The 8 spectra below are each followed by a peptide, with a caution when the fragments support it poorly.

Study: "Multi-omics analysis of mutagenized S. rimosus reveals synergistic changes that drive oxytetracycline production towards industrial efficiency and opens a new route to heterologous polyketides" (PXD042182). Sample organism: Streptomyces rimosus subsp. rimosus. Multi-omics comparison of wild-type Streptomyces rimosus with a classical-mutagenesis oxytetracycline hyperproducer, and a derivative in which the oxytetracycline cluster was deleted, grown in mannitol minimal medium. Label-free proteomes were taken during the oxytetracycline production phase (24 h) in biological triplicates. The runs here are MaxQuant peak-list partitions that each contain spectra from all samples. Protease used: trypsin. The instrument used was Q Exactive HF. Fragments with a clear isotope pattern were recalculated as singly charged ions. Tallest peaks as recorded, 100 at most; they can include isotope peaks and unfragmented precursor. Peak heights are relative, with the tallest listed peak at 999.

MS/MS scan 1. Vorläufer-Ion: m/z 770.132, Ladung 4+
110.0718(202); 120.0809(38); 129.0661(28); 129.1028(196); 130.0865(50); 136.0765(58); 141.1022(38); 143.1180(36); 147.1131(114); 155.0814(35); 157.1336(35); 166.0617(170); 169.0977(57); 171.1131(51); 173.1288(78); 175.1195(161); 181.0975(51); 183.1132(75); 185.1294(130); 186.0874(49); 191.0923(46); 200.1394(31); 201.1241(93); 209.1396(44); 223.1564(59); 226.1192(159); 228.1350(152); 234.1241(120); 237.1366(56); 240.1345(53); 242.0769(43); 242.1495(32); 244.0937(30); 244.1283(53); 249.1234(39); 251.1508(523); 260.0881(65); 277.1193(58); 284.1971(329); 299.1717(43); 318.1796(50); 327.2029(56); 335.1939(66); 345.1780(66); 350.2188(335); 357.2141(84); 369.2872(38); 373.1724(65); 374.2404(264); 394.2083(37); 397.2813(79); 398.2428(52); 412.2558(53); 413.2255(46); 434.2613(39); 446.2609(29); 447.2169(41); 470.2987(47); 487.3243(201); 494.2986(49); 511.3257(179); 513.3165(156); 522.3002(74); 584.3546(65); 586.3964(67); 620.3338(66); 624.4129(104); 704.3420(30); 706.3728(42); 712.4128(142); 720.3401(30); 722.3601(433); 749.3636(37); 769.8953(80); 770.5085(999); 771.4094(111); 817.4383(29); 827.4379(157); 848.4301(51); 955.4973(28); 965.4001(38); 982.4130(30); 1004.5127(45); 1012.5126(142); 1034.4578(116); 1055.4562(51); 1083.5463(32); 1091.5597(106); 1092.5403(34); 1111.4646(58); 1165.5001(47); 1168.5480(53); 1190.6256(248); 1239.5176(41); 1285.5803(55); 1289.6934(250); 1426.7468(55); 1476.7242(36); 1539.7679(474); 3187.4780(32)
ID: ANEPEHIDQPTAVGAAPAGPAAGQDGAAPAAVR
Match probability: 0.90
Mods: none | Formula: C130H205N41O46 | Calculated monoisotopic mass: 3076.4962 Da | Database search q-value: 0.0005
Identified fragments: 110.0718 imm(H) | 175.1195 y1 | 186.0874 b2 | 513.3165 y5 | 584.3546 y6 | 712.4128 y8 | 827.4379 y9 | 955.4973 y10 | 1012.5126 y11 | 1034.4578 b9 | 1083.5463 y12 | 1285.5803 b12-H2O

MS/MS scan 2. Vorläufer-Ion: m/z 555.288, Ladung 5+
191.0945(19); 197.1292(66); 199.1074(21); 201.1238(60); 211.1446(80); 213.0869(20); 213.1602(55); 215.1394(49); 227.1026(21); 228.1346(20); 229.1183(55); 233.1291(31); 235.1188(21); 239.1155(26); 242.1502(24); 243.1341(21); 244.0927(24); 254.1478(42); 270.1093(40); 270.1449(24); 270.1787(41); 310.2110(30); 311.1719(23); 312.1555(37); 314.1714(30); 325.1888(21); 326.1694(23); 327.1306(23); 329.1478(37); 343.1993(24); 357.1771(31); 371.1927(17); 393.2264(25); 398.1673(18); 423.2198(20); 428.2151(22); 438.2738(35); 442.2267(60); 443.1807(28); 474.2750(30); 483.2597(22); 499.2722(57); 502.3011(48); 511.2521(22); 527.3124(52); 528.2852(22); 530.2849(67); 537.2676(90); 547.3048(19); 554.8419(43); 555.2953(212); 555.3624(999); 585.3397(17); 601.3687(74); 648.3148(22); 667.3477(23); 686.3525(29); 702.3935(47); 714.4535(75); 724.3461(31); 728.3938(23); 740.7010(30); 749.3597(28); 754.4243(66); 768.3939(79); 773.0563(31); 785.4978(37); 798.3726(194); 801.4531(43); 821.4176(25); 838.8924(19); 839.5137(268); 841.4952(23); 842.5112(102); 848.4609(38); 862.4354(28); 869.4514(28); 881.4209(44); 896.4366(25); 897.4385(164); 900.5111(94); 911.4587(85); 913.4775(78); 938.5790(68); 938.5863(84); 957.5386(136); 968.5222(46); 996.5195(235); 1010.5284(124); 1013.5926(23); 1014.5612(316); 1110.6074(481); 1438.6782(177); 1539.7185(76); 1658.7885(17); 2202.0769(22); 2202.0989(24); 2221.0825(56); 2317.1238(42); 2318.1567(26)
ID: AIVTAPPGYLLHTPEESLDTHHFAR
Match probability: 0.90
Mods: none | Formula: C126H190N34O37 | Calculated monoisotopic mass: 2771.4031 Da | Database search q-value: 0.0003
Identified fragments: 393.2264 y3 | 438.2738 b5-H2O | 530.2849 y4 | 667.3477 y5 | 740.7010 y19^3 | 768.3939 y6 | 773.0563 y20^3 | 838.8924 y14^2 | 996.5195 y8 | 1438.6782 y12 | 1539.7185 y13 | 1658.7885 y14-H2O | 2202.0769 y19-H2O | 2317.1238 y20

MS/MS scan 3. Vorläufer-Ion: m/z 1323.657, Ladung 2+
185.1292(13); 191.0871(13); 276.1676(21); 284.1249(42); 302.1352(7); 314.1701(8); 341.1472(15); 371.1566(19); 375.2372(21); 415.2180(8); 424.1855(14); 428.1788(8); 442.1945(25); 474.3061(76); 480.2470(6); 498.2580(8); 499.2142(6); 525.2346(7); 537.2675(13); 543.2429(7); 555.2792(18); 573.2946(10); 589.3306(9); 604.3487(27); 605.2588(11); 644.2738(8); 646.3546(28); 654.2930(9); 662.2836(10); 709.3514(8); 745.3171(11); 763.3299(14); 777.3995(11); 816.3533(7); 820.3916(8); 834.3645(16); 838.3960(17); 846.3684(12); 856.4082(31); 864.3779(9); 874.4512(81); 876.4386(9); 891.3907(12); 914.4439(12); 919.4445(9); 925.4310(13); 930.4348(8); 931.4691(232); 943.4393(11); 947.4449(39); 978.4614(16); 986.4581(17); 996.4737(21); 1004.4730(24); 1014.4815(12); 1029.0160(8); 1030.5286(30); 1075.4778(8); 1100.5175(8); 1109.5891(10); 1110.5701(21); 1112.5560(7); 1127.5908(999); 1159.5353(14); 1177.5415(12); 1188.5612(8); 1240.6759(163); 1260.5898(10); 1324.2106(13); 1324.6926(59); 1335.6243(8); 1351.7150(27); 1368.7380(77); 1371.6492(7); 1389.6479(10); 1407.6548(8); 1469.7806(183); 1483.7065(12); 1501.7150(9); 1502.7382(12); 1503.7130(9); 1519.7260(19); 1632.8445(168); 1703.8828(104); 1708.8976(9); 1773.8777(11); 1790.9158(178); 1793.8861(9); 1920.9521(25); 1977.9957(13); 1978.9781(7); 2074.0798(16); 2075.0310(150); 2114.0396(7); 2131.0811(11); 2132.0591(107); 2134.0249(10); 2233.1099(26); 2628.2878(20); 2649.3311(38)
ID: LAETTGPGESAYTQLPVGPMGDVVTR
Match probability: 0.99
Mods: none | Formula: C114H184N30O40S | Calculated monoisotopic mass: 2645.3007 Da | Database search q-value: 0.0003
Identified fragments: 185.1292 b2 | 276.1676 y2 | 284.1249 PGE internal | 302.1352 AET internal | 314.1701 b3 | 341.1472 GPGE internal | 371.1566 PGES internal | 375.2372 y3 | 415.2180 b4 | 442.1945 PGESA internal | 474.3061 y4 | 498.2580 b5-H2O | 555.2792 b6-H2O | 573.2946 b6 | 589.3306 y5 | 605.2588 PGESAY internal | 646.3546 y6 | 709.3514 b8-H2O | 777.3995 y7 | 838.3960 b9-H2O | 856.4082 b9 | 874.4512 y8 | 914.4439 y9-NH3 | 925.4310 b10-H2O | 931.4691 y9 | 943.4393 b10 | 996.4737 b11-H2O | 1014.4815 b11 | 1029.0160 y20-NH3^2 | 1030.5286 y10 | 1109.5891 y11-H2O | 1110.5701 y11-NH3 | 1127.5908 y11 | 1159.5353 b12-H2O | 1177.5415 b12 | 1240.6759 y12 | 1260.5898 b13-H2O | 1351.7150 y13-NH3 | 1368.7380 y13 | 1469.7806 y14 | 1501.7150 b15-H2O | 1519.7260 b15 | 1632.8445 y15 | 1703.8828 y16 | 1773.8777 y17-NH3 | 1790.9158 y17 | 2114.0396 y21-NH3

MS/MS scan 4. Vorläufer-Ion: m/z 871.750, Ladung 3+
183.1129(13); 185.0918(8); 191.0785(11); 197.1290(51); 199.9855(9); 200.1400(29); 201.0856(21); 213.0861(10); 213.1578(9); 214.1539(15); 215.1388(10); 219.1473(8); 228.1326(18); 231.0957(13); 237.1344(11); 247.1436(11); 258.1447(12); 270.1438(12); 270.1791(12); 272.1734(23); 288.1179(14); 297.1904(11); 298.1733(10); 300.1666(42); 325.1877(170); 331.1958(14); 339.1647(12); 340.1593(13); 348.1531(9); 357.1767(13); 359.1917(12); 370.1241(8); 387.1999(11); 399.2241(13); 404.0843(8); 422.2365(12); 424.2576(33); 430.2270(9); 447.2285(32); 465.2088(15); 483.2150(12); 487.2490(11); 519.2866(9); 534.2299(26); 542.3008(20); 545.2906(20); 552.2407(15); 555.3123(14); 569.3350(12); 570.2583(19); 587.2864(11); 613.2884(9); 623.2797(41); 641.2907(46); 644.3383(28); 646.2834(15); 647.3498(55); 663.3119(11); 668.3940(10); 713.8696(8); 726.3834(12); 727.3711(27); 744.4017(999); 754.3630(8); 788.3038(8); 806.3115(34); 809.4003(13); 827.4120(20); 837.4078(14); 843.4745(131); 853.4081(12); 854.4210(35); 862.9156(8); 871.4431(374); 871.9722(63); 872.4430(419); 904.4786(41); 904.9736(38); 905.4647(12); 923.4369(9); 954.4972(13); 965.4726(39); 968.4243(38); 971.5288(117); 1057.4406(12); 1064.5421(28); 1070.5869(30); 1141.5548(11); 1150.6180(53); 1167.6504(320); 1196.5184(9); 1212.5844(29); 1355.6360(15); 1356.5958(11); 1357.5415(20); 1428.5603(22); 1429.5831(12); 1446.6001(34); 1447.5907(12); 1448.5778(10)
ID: IWSSGDC[Carbamidomethyl]PPGSGSSAPVQVPAGGSVTR
Match probability: 0.90
Mods: carbamidomethylation on C7 | Formula: C110H173N33O39S | Calculated monoisotopic mass: 2612.2289 Da | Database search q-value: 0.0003
Identified fragments: 197.1290 PV internal | 200.1400 VQ-CO internal | 228.1326 VQ internal | 272.1734 a2 | 300.1666 b2 | 325.1877 PVQ internal | 339.1647 PPGS internal | 387.1999 b3 | 422.2365 y9^2 | 424.2576 PVQV internal | 519.2866 y5 | 646.2834 b6 | 647.3498 y7 | 726.3834 y8-H2O | 727.3711 y8-NH3 | 744.4017 y8 | 788.3038 b7-H2O | 806.3115 b7 | 843.4745 y9 | 904.4786 y20^2 | 904.9736 y20^2 isotope | 954.4972 y10-NH3 | 971.5288 y10 | 1057.4406 b10 | 1070.5869 y11 | 1150.6180 y12-NH3 | 1167.6504 y12 | 1357.5415 b14-H2O | 1428.5603 b15-H2O | 1446.6001 b15

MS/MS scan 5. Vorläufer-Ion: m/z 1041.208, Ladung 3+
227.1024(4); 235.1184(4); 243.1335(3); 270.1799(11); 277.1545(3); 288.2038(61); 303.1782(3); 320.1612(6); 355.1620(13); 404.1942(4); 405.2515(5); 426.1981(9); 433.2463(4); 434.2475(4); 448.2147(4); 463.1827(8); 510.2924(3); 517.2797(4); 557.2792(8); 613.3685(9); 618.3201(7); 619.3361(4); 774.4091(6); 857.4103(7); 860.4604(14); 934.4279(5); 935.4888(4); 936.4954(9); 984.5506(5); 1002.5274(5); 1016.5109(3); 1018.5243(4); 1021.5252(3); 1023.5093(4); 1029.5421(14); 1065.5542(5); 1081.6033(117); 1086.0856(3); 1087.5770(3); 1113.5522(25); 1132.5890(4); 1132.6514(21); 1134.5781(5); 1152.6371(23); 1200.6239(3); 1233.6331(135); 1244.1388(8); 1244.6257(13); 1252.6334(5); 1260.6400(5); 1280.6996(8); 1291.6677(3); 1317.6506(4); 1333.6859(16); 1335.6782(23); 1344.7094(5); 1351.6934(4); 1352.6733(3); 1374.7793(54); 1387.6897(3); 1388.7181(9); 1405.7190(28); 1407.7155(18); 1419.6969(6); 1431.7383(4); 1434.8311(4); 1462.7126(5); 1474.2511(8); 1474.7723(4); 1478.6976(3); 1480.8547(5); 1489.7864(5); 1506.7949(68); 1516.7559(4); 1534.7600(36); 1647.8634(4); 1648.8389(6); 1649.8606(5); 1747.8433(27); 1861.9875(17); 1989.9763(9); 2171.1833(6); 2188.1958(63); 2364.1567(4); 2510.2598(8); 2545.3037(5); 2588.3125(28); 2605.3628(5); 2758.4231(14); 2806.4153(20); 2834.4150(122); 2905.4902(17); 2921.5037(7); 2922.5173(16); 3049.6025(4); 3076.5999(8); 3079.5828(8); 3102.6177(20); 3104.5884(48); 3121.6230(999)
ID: AQFGLTSNDIGRPFQDLEISYRPVELR
Match probability: 0.60
Identified fragments: 288.2038 y2 | 404.1942 b4 | 510.2924 y8^2 | 517.2797 b5 | 613.3685 y5 | 934.4279 b9 | 1029.5421 y17-NH3^2 | 1086.0856 y18-NH3^2 | 1132.6514 y9 | 1200.6239 y20-NH3^2 | 1244.1388 y21-NH3^2 | 1260.6400 b12 | 1374.7793 y11 | 1474.2511 b26^2 | 1747.8433 b16 | 1861.9875 y15 | 1989.9763 b18 | 2171.1833 y18-NH3 | 2188.1958 y18 | 2588.3125 b23-H2O | 2605.3628 y22 | 2758.4231 y24-NH3 | 2806.4153 a25 | 2834.4150 b25 | 2905.4902 y25-NH3 | 2922.5173 y25 | 3121.6230 parent

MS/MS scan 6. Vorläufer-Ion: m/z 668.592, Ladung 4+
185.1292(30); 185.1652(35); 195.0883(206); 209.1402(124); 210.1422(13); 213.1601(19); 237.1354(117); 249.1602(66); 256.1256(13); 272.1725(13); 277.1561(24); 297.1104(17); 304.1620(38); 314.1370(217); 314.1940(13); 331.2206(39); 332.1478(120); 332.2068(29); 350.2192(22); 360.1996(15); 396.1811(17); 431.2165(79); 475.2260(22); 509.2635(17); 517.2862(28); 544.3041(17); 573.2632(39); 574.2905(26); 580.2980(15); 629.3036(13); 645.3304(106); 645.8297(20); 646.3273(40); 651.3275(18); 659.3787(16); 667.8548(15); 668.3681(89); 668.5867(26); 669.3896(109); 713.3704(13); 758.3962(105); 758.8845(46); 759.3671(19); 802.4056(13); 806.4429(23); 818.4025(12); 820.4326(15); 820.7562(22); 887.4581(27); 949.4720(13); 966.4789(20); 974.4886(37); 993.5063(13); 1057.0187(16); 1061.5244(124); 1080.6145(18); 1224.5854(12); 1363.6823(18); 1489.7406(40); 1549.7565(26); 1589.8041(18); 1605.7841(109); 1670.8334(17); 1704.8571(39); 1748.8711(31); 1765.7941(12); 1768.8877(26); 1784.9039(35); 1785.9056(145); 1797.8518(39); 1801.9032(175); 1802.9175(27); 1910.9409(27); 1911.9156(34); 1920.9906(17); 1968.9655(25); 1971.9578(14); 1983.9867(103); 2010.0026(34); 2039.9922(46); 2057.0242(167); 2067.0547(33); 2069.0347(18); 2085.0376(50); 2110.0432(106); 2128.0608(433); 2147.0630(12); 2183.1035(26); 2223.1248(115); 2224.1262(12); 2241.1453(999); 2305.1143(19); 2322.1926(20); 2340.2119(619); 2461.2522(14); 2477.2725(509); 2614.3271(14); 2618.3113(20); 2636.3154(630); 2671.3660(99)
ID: GHHVIAAAENRPQMTGLIEEADRR
Match probability: 0.99
Mods: none | Formula: C111H183N39O36S | Calculated monoisotopic mass: 2670.3409 Da | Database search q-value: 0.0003
Identified fragments: 185.1292 IA internal | 185.1652 VI-CO internal | 195.0883 b2 | 209.1402 HV-CO internal | 210.1422 HV-CO internal isotope | 213.1601 VI internal | 237.1354 HV internal | 314.1370 b3-H2O | 314.1940 y2-NH3 | 331.2206 y2 | 332.1478 b3 | 350.2192 HVI internal | 431.2165 b4 | 517.2862 y4 | 544.3041 b5 | 629.3036 y5-NH3 | 949.4720 y16-NH3^2 | 993.5063 y17^2 | 1670.8334 b16 | 1768.8877 y15-NH3 | 1785.9056 y15 | 1968.9655 y17-NH3 | 2039.9922 y18-NH3 | 2057.0242 y18 | 2110.0432 y19-H2O | 2128.0608 y19 | 2223.1248 y20-H2O | 2224.1262 y20-H2O isotope | 2241.1453 y20 | 2322.1926 y21-H2O | 2340.2119 y21 | 2477.2725 y22 | 2614.3271 y23 | 2671.3660 parent

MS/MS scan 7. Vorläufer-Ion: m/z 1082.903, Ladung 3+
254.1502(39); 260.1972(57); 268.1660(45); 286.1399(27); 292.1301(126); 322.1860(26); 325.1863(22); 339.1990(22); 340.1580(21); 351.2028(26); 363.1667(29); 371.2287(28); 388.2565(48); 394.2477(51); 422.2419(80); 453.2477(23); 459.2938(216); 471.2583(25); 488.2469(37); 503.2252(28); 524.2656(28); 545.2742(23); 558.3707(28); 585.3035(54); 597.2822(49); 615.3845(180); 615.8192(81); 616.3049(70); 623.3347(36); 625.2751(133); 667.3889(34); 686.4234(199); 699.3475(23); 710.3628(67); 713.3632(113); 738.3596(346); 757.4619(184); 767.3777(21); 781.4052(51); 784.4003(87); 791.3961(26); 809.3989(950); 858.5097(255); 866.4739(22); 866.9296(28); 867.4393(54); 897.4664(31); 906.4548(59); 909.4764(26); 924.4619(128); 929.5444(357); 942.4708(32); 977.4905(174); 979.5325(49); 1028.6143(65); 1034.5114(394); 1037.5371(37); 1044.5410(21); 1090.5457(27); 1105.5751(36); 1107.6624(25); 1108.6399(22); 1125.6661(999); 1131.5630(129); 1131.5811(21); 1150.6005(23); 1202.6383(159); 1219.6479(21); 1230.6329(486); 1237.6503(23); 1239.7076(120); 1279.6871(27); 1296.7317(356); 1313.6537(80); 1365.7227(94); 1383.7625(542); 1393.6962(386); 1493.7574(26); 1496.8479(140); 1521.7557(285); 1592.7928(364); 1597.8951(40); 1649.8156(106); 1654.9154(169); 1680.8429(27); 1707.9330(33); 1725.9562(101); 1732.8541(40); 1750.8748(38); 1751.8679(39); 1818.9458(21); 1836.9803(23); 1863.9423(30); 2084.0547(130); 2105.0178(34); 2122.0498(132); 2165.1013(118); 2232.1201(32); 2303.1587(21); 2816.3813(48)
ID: ADVMAHLAPAGPVYQAGTLSGNPVATAAGVAQLK
Match probability: 0.99
Mods: none | Formula: C143H232N40O44S | Calculated monoisotopic mass: 3245.6867 Da | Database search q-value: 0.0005
Identified fragments: 254.1502 GPV internal | 260.1972 y2 | 268.1660 PVA internal | 286.1399 b3 | 292.1301 YQ internal | 322.1860 AHL internal | 325.1863 AGPV internal | 363.1667 YQA internal | 371.2287 y3-NH3 | 388.2565 y3 | 422.2419 PAGPV internal | 459.2938 y4 | 585.3035 PAGPVY internal | 597.2822 a6 | 615.3845 y6 | 615.8192 b13^2 | 625.2751 b6 | 686.4234 y7 | 710.3628 a7 | 738.3596 b7 | 757.4619 y8 | 781.4052 a8 | 791.3961 b8-H2O | 809.3989 b8 | 858.5097 y9 | 866.9296 b18-H2O^2 | 906.4548 b9 | 929.5444 y10 | 977.4905 b10 | 1028.6143 y11 | 1034.5114 b11 | 1107.6624 y12-H2O | 1108.6399 y12-NH3 | 1125.6661 y12 | 1131.5630 b12 | 1202.6383 a13 | 1219.6479 y26^2 | 1230.6329 b13 | 1239.7076 y13 | 1296.7317 y14 | 1383.7625 y15 | 1393.6962 b14 | 1493.7574 a15 | 1496.8479 y16 | 1521.7557 b15 | 1592.7928 b16 | 1597.8951 y17 | 1649.8156 b17 | 1654.9154 y18 | 1707.9330 y19-H2O | 1725.9562 y19 | 1732.8541 b18-H2O | 1750.8748 b18 | 1751.8679 b18 isotope | 1836.9803 y20-NH3 | 1863.9423 b19 | 2105.0178 b22-NH3 | 2122.0498 b22

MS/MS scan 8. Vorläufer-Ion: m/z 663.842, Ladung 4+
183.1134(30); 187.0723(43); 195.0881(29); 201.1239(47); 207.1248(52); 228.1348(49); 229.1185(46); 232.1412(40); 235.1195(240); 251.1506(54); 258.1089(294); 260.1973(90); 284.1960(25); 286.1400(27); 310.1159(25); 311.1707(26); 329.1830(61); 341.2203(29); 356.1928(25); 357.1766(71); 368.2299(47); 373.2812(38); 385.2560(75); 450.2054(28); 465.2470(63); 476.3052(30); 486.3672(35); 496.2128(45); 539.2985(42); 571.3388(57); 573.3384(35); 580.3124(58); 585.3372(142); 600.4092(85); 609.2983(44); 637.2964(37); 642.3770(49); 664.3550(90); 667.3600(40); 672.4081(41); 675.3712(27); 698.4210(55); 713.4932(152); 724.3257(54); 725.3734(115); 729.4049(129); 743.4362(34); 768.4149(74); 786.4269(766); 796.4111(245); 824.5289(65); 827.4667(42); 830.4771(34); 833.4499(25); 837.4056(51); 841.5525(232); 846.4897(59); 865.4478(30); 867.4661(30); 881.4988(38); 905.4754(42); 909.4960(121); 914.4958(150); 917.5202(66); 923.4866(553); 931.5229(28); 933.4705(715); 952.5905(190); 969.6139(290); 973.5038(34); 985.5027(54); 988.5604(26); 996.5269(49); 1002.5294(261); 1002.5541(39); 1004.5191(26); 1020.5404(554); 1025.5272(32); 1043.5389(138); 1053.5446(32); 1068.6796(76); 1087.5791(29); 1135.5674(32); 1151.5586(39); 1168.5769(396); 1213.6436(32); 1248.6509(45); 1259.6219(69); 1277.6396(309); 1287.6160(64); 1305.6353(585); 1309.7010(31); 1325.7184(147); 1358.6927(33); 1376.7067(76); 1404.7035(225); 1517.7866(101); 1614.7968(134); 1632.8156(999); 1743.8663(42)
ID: RPTPSWALSGDHVLDPHGSAWPIR
Match probability: 0.99
Mods: none | Formula: C120H178N36O33 | Calculated monoisotopic mass: 2651.3357 Da | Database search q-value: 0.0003
Identified fragments: 183.1134 LS-H2O internal | 195.0881 HG internal | 201.1239 LS internal | 207.1248 PH-CO internal | 229.1185 LD internal | 235.1195 PH internal | 286.1400 TPS internal | 310.1159 GDH internal | 329.1830 ALSG internal | 368.2299 y3-NH3 | 385.2560 y3 | 465.2470 DHVL internal | 539.2985 b5 | 571.3388 y4 | 642.3770 y5 | 725.3734 b6 | 729.4049 y6 | 768.4149 y7-H2O | 786.4269 y7 | 796.4111 b7 | 881.4988 a8 | 905.4754 y8-H2O | 909.4960 b8 | 923.4866 y8 | 996.5269 b9 | 1002.5294 y9-H2O | 1020.5404 y9 | 1053.5446 b10 | 1135.5674 y10 | 1151.5586 b11-NH3 | 1168.5769 b11 | 1248.6509 y11 | 1277.6396 a12 | 1287.6160 b12-H2O | 1305.6353 b12 | 1376.7067 a13 | 1404.7035 b13 | 1517.7866 b14 | 1614.7968 b15-H2O | 1632.8156 b15 | 1743.8663 y16